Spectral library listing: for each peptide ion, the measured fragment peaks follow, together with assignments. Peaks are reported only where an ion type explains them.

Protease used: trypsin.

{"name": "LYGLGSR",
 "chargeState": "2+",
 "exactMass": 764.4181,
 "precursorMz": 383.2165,
 "peak_mz": [136.08,158.09,175.12,245.13,249.16,277.15,302.15,319.17,334.18,432.26,472.25,489.28,652.34],
 "int": [1.000,0.088,0.232,0.042,0.435,0.066,0.104,0.107,0.039,0.072,0.076,0.922,0.372],
 "label": ["immonium Y","y1-NH3","y1","y2-NH3","a2","b2","y3-NH3","y3","b3","y4","y5-NH3","y5","y6"]}
P(correct): 99%

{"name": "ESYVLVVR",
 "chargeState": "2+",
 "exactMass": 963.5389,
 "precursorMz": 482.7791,
 "peak_mz": [136.08,158.09,175.12,189.09,199.07,213.16,217.08,257.16,274.19,356.23,362.13,373.26,486.34,585.41,748.47],
 "int": [1.000,0.083,0.334,0.070,0.073,0.046,0.048,0.094,0.122,0.048,0.042,0.151,0.535,0.247,0.130],
 "label": ["immonium Y","y1-NH3","y1","a2","b2-H2O","int VL","b2","y2-NH3","y2","y3-NH3","b3-H2O","y3","y4","y5","y6"]}
P(correct): 99%